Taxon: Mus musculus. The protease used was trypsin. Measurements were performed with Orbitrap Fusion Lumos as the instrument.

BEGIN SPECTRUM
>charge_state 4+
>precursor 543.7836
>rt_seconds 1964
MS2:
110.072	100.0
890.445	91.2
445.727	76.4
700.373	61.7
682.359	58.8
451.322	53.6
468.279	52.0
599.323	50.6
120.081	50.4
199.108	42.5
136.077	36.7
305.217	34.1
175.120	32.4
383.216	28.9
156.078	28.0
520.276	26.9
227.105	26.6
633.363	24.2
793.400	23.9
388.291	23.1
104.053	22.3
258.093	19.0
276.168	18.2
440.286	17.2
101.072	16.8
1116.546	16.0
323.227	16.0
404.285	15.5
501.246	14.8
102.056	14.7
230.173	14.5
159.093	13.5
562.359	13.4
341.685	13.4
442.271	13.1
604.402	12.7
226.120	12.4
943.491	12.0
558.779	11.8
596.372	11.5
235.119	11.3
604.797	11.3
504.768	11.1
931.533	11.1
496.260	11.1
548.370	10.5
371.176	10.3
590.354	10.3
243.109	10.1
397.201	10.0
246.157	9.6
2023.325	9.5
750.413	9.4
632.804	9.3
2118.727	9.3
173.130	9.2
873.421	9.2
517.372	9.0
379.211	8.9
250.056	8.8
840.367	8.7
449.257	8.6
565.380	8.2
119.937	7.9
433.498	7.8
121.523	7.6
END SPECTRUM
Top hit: [TMTpro]-YMTVSGLPEPC[Carbamidomethyl]IHHAR
Probability correct: 0.99
Not ruled out: none close
Elemental formula: C89[13C]7H151N25[15N]2O26S2; Monoisotopic mass: 2171.0941 Da; Precursor mass error: +5.2 ppm; Share of listed intensity explained: 64%; Protein's organism: Mus musculus; Residues the ladder does not order: V4-G6, P8-E9
Ions assigned:
immonium E 102.056
immonium M 104.053
immonium H 110.072
immonium Y 136.077
y1 175.120
internal PE-CO 199.108
internal PE 227.105
y2 246.157
internal PC[Carbamidomethyl] 258.093
cleaved tag 305.217
internal PC[Carbamidomethyl]I 371.176
y3 383.216
y6++ 397.201
a1 440.286
y7++ 445.727
b1 468.279
y8-H2O++ 501.246
y4 520.276
y9++ 558.779
b2 599.323
y5 633.363
b3-H2O 682.359
b3 700.373
y6 793.400
y7-NH3 873.421
y7 890.445
b6 943.491
y9 1116.546